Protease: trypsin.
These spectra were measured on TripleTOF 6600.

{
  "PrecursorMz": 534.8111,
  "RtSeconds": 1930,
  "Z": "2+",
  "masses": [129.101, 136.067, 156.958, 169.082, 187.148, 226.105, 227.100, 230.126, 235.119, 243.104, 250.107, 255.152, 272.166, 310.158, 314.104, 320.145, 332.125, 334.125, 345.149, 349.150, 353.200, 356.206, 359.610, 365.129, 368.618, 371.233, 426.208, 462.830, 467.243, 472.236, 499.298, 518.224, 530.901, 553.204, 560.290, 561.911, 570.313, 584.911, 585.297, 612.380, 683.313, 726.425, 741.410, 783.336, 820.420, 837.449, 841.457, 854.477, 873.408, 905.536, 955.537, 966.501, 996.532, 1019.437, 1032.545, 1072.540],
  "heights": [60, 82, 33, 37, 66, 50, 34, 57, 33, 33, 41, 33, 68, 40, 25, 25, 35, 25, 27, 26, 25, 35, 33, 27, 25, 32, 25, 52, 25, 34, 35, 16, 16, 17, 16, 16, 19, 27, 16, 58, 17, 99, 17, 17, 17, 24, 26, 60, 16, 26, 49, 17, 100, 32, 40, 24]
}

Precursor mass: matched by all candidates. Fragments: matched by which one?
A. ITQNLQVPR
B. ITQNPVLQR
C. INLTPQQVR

The peptide is ITQNLQVPR (A). b and y ions with a match: 7 for A, 4 for B and 1 for C.

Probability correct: 0.99
Explained peaks: y2+ (272.166) | y3+ (371.233) | y4+ (499.298) | y5+ (612.380) | y6+ (726.425) | y7+ (854.477) | y8+ (955.537) | b5+ (570.313) | y7-NH3+ (837.449) | a2+ (187.148)